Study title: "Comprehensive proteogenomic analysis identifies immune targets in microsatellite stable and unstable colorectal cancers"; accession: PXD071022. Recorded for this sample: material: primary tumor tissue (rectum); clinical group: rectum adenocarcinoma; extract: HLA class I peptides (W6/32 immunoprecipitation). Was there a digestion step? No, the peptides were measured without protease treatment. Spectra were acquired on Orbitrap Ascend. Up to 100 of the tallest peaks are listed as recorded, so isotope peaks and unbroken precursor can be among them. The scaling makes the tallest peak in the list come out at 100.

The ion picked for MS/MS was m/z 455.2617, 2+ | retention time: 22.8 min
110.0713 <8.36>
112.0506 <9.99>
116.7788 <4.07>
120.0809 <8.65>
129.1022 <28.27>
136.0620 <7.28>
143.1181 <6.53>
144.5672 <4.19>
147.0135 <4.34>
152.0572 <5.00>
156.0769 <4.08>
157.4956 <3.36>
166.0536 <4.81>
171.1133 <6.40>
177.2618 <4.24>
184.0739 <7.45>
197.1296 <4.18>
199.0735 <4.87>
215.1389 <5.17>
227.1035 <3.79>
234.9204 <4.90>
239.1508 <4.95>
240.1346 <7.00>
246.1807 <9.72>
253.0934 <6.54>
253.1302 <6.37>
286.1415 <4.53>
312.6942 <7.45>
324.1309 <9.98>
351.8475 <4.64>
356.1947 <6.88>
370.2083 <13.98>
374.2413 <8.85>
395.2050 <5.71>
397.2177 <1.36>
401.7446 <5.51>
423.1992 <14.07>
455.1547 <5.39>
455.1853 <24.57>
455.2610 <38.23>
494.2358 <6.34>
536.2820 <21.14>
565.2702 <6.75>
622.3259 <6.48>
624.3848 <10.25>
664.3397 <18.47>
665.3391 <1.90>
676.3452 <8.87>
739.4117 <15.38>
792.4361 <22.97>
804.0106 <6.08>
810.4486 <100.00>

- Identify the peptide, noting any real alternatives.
  1) VADHIQKV [99%]

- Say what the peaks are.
  H immonium = 110.0713 | a2 = 143.1181 | b2 = 171.1133 | y2 = 246.1807 | DH internal = 253.0934 | b3 = 286.1415 | y5++ = 312.6942 | ADH internal = 324.1309 | y6++ = 370.2083 | y3 = 374.2413 | a4 = 395.2050 | y7-NH3++ = 397.2177 | b4 = 423.1992 | p++ = 455.2610 | DHIQ internal = 494.2358 | b5 = 536.2820 | y5 = 624.3848 | b6 = 664.3397 | b6 isotope = 665.3391 | y6 = 739.4117 | b7 = 792.4361 | y7 = 810.4486

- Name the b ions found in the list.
  b2, b3, b4, b5, b6 and b7.

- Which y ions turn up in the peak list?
  y2, y3, y5, y6 and y7.

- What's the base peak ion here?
  At m/z 810.4486 the ion is y7, which denotes the last 7 residues (ADHIQKV), charge 1+.